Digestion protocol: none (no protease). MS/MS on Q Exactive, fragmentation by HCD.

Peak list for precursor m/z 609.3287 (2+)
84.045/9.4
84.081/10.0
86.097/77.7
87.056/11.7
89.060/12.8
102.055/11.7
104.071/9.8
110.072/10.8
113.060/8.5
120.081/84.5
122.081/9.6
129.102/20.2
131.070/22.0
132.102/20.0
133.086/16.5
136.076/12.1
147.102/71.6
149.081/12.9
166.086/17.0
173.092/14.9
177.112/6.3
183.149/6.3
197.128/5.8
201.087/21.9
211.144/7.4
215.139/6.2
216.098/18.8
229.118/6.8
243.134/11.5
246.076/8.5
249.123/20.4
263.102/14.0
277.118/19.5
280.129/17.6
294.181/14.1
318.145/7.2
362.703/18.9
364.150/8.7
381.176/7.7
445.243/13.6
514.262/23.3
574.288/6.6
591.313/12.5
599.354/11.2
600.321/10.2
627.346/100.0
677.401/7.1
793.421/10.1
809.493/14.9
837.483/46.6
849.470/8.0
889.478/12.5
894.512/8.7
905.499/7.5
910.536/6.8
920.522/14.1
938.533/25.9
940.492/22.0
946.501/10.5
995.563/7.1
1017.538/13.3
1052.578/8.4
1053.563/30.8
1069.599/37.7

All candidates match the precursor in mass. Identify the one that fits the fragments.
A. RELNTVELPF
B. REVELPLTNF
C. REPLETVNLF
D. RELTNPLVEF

B - REVELPLTNF. Tally of matched b and y ions: 2 for A, 10 for B, 2 for C and 2 for D.

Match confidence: secure
Labelled peaks:
84.045 → immonium E-H2O
86.097 → immonium L/I
87.056 → immonium N
102.055 → immonium E
120.081 → immonium F
166.086 → y1
183.149 → internal-LP-CO
197.128 → internal-LT-H2O
211.144 → internal-LP
215.139 → internal-LT
216.098 → internal-TN
229.118 → internal-EV
243.134 → internal-EL
263.102 → y2-NH3
280.129 → y2
362.703 → b6++
364.150 → y3-NH3
381.176 → y3
514.262 → b4
574.288 → y5-NH3
591.313 → y5
599.354 → a5
600.321 → prec-H2O++
627.346 → b5
809.493 → a7
837.483 → b7
910.536 → a8
920.522 → b8-H2O
938.533 → b8
1052.578 → b9